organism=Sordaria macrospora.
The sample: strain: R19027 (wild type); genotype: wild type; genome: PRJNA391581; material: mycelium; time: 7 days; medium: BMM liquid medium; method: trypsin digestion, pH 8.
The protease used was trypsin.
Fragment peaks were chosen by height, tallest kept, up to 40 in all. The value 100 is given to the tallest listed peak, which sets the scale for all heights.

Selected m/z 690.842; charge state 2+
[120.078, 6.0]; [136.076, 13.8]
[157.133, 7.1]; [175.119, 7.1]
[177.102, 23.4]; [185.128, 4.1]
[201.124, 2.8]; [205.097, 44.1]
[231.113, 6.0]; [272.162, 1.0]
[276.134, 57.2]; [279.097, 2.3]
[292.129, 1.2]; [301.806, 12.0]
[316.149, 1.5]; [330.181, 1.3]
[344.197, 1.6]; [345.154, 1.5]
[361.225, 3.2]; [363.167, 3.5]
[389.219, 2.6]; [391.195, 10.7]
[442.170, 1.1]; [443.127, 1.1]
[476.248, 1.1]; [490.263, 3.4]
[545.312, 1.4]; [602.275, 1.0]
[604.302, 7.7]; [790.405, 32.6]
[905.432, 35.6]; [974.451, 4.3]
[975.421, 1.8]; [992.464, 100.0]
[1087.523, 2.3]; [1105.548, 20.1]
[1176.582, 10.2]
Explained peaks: y1 +R 175.119, y3 +SE 391.195, y4 +V 490.263, y5 +N 604.302, y7 +VS 790.405, y8 +D 905.432, y9 +S 992.464, y10 +L 1105.548, y11 +A 1176.582, b2 +GF 205.097, b3 +A 276.134, b4 +L 389.219, b5 +S 476.248, y9-H2O 974.451, a2 177.102, a4 361.225, int AL-CO 157.133, int AL 185.128, int LS 201.124, int ALS 272.162, int LSD 316.149
Sequence: GFALSDVSNVSER [99%]
Calculated monoisotopic mass: 1379.6681 Da
Explained intensity: 87%
Backbone bonds with an ion: 9 of 12
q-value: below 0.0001
Measured neutral mass: 1379.669 Da
Residues the ladder does not order: G1-F2, V7-S8, S11-E12